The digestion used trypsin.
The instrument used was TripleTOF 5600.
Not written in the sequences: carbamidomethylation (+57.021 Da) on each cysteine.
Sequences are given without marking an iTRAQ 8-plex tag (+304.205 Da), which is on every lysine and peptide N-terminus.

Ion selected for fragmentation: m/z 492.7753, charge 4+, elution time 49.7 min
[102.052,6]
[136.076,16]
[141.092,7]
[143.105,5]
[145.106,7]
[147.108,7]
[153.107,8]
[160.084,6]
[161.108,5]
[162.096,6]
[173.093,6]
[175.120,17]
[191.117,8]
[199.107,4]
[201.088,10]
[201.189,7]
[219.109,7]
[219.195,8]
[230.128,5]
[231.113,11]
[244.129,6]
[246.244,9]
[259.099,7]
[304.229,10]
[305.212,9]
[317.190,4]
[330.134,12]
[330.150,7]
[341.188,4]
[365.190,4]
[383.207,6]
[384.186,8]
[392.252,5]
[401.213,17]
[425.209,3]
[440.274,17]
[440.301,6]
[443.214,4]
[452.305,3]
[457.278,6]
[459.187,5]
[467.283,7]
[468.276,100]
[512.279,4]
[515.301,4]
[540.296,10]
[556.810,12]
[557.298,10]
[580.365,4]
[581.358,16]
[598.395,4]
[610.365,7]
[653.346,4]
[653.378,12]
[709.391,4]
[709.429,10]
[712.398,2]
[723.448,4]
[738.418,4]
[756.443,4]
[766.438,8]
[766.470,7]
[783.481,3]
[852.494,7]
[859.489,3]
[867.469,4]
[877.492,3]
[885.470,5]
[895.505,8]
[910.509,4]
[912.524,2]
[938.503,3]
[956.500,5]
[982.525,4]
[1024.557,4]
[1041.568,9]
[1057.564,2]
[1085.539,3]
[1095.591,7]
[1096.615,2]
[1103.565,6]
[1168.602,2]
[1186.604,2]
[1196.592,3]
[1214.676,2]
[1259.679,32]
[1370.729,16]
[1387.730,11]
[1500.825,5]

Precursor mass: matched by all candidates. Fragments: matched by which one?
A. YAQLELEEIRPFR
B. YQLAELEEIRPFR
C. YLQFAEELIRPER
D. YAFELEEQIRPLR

Candidate C: YLQFAEELIRPER. Matched b and y ion counts: 3 for A, 5 for B, 13 for C and 5 for D.

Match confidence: high, 99%
Ion assignments: 175.120 y1 +R; 401.213 y3 +PE; 783.481 y6 +LIR; 392.252 y6^2; 912.524 y7 +E; 1041.568 y8 +E; 556.810 y9^2 +A; 1259.679 y10 +F; 1387.730 y11 +Q; 1500.825 y12 +L; 468.276 b1 +Y; 581.358 b2 +L; 709.429 b3 +Q; 383.207 y3-H2O; 384.186 y3-NH3; 540.296 y4-NH3; 653.378 y5-NH3; 766.470 y6-NH3; 895.505 y7-NH3; 1024.557 y8-NH3; 512.279 y8-H2O^2; 1095.591 y9-NH3; 1370.729 y11-NH3; 910.509 b5-NH3; 1168.602 b7-NH3; 440.274 a1; 173.093 internal AE-CO; 201.088 internal AE; 443.214 internal AEEL; 136.076 Y immonium; 305.212 whole tag